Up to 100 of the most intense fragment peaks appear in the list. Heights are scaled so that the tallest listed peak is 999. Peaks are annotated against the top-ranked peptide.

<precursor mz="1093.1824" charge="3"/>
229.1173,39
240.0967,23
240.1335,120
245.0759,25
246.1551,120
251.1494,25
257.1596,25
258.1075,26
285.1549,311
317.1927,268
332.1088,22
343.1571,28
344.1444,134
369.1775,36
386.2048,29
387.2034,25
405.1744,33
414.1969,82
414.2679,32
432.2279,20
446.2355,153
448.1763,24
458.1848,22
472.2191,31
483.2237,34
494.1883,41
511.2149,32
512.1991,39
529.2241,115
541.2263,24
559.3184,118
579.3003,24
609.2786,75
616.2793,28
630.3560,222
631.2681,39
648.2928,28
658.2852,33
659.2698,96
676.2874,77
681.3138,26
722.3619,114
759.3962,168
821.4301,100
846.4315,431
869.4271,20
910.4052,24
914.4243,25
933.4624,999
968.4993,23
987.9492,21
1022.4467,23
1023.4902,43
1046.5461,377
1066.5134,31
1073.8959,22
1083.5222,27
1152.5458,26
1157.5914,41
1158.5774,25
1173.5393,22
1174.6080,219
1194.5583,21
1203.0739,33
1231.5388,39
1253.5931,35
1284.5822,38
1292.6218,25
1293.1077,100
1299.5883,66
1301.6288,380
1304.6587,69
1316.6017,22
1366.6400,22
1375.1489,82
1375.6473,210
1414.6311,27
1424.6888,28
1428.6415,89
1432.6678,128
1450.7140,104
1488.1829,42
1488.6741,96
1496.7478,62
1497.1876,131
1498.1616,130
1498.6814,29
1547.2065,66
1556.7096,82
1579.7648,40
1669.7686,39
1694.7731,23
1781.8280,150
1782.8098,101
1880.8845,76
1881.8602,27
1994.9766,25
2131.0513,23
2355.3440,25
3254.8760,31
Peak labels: 933.46: y9, 846.43: y8, 1301.63: y23++, 1046.55: y10, 285.15: b3, 317.19: y3, 630.36: y6, 1174.61: y11, 1375.65: y24++ iso1, 759.40: y7, 446.24: y4, 1781.83: y16, 344.14: int. VED, 1497.19: y26++, 1432.67: y25++, 246.16: y2, 559.32: y5, 529.22: b5, 722.36: int. PTC[Carbamidomethyl]IHL, 1450.71: y13, 1293.11: y23-NH3++, 1488.67: y26-NH3++, 659.27: b6-NH3, 1375.15: y24++, 414.20: b4, 676.29: b6, 1880.88: y17, 609.28: int. PTC[Carbamidomethyl]IH, 1488.18: y26-H2O++, 1157.59: y11-NH3, 1579.76: y14, 229.12: int. VE, 512.20: b5-NH3, 1284.58: b11, 405.17: int. FEQ, 658.29: b6-H2O, 511.21: b5-H2O, 472.22: int. PTC[Carbamidomethyl]I, 386.20: a4, 258.11: int. EQ, 251.15: int. IH, 914.42: b16++, 257.16: a3, 245.08: int. ED, 1292.62: y23-H2O++, 579.30: y11-NH3++, 1694.77: y15, 240.10: int. EQ-H2O, 2131.05: y19, 1366.64: y24-NH3++, 332.11: int. SDE, 458.18: int. NVED, 987.95: b17++
First choice: ANVEDFPTC[Carbamidomethyl]IHLVSDEFEQLSSEALEAAR (confident, 99%)
Mods: carbamidomethylation on C9
Molecular formula: C141H217N37O51S
Theoretical neutral mass: 3276.5245 Da
Error: +0.3 ppm
Intensity explained: 76%
Bond coverage: 22 of 28
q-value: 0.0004
Order taken from the database: A1-V3, P7-I10, A28-R29

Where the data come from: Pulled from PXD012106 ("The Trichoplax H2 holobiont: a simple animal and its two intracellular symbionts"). The sample was taken from Trichoplax sp. H2. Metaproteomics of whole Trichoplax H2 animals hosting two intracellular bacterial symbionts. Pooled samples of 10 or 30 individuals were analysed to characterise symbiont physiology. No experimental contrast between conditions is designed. Experimental condition: material: whole animals. Proteins were digested with trypsin. Fragmentation by HCD; spectra measured on Q Exactive.